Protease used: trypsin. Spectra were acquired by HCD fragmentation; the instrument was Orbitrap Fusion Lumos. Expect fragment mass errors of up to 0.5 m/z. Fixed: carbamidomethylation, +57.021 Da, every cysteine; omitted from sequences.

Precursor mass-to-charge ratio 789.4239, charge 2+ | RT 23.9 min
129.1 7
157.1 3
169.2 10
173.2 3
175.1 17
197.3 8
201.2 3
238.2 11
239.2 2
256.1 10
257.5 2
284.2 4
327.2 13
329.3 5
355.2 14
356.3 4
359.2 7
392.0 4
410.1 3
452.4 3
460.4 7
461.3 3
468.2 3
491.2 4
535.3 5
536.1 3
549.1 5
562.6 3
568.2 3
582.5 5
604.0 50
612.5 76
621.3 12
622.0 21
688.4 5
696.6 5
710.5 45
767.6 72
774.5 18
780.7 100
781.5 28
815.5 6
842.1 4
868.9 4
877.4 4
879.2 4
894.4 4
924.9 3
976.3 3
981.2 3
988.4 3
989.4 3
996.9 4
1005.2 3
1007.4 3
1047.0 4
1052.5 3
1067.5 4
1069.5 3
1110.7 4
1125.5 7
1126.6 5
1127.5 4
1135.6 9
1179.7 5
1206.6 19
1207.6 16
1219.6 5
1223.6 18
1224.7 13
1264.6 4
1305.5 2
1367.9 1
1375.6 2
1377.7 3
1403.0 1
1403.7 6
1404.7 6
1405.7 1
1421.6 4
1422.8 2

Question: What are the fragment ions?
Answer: 157.1: y1-H2O, 175.1: y1, 238.2: b3-H2O, 256.1: b3, 327.2: a4, 355.2: b4, 356.3: b4 M+1, 359.2: y3, 452.4: b5, 460.4: y4, 461.3: y4 M+1, 491.2: b6-H2O, 535.3: y10²⁺, 612.5: y12²⁺, 710.5: y14²⁺, 780.7: p-H2O²⁺, 1052.5: y10-NH3, 1206.6: y12-NH3, 1207.6: y12-NH3 M+1, 1219.6: b13, 1223.6: y12, 1224.7: y12 M+1, 1403.7: b15

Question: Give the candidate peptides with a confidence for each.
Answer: ASPVPGPGTPTRTPSR - 0.99

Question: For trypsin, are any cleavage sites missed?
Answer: The peptide has 1, after R12.

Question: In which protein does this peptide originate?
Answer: TBC1 domain family member 10B (Tbc1d10b, Q8BHL3), residues 128 to 143.